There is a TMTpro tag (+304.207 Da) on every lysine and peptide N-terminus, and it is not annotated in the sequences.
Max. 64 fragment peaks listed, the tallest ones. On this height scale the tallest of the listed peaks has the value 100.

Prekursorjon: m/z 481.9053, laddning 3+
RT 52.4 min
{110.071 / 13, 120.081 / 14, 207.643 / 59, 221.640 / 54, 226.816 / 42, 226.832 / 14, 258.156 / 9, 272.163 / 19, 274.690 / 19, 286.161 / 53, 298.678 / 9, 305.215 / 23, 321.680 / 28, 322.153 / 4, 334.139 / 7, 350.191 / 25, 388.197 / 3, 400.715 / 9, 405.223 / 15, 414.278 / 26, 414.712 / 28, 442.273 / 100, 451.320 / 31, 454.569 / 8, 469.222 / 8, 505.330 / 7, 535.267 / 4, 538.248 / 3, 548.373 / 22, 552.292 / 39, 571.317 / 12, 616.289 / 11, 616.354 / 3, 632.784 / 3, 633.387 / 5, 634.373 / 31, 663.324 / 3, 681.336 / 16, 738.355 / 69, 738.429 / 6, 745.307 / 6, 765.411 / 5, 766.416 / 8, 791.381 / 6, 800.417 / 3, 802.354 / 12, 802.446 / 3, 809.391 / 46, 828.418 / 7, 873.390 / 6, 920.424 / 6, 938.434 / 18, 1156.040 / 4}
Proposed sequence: HEAGEFFM[+15.9949]R, 99%
Formula: C58[13C]7H95N15[15N]2O18S
Calculated mass: 1442.6937 Da
Share of listed intensity explained: 66%
Bond coverage: 7 of 8
Measured neutral mass: 1442.694 Da
Residues whose order the peaks leave open: M8-R9
What each peak is: b1 (442.273) | y6-64 (738.355) | b1^2 (221.640) | b2^2 (286.161) | y7-64 (809.391) | y4-64 (552.292) | b5^2 (414.712) | b3^2 (321.680) | a1 (414.278) | b4^2 (350.191) | whole tag (305.215) | y8-64 (938.434) | y5-64 (681.336) | y3-64 (405.223) | Imm-F (120.081) | Imm-H (110.071) | y6 (802.354) | b2 (571.317) | y4 (616.289) | y2-64 (258.156) | y3 (469.222) | b5 (828.418) | int GEF (334.139) | y7 (873.390) | y2 (322.153) | a5 (800.417)

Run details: The proteins were cleaved with trypsin. The instrument used was Orbitrap Fusion Lumos.